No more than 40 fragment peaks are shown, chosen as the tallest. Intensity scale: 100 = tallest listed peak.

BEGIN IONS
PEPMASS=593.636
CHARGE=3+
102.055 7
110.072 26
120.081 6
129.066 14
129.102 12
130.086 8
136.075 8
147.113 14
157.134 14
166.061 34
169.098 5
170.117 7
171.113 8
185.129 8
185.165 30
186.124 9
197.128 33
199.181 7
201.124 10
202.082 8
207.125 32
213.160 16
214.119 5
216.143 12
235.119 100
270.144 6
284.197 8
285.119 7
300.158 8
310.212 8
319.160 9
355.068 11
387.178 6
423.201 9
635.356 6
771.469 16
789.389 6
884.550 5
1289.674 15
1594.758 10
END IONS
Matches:
1) LADILDGRGDGTYIGDK - very likely, 90%
Modifications: none
Molecular formula: C76H123N21O28
Matched intensity: 17%
Organism: Bacillus subtilis
Precursor neutral mass: 1777.886 Da
Marked peaks: y1-H2O at 129.102, y1-NH3 at 130.086, immonium Y at 136.075, y1 at 147.113, a2 at 157.134, b2 at 185.129, b3 at 300.158, y3 at 319.160, y15-NH3++ at 789.389, y15 at 1594.758

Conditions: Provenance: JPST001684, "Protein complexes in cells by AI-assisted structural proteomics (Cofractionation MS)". The origin of the sample is Bacillus subtilis subsp. subtilis str. 168. Sample details: strain: 168. Cleavage enzyme: trypsin. Instrument | Q Exactive.